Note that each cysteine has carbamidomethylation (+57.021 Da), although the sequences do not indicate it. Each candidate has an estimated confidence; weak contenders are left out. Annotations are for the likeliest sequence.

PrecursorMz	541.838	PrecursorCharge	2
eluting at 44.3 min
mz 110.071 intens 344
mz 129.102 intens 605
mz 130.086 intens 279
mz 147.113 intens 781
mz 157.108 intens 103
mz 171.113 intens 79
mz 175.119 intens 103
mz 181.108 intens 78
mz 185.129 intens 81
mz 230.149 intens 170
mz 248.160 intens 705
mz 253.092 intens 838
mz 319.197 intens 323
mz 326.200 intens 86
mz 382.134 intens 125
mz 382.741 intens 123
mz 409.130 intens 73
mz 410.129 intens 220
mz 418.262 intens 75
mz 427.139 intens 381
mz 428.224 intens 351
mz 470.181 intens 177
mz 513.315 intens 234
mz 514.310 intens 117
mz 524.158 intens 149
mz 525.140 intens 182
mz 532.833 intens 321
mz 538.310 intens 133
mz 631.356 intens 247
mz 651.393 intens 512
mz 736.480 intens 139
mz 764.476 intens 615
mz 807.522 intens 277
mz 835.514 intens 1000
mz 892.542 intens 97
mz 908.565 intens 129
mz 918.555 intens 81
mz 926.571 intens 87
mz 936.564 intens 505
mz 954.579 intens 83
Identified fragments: y1 +K = 147.113 | y2 +T = 248.160 | y3 +A = 319.197 | y9 = 926.571 | b5 = 538.310 | b6 +L = 651.393 | b6^2+ = 326.200 | b7 +L = 764.476 | b7^2+ = 382.741 | b8 +A = 835.514 | b8^2+ = 418.262 | b9 +T = 936.564 | y1-H2O = 129.102 | y1-NH3 = 130.086 | y2-H2O = 230.149 | b9-H2O = 918.555 | a7 = 736.480 | a8 = 807.522 | a9 = 908.565 | precursor-H2O^2+ = 532.833 | int LA = 185.129
Best match: RPQGVLLATK
Match confidence: 99%
Close rivals: none found
Mods: none
Molecular formula: C48H87N15O13
Monoisotopic mass: 1081.6608 Da
Bonds covered: 6 of 9
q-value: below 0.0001

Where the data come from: Proteolysis was carried out with trypsin. Fragmentation was carried out by HCD, with Orbitrap Exploris 480 as the instrument.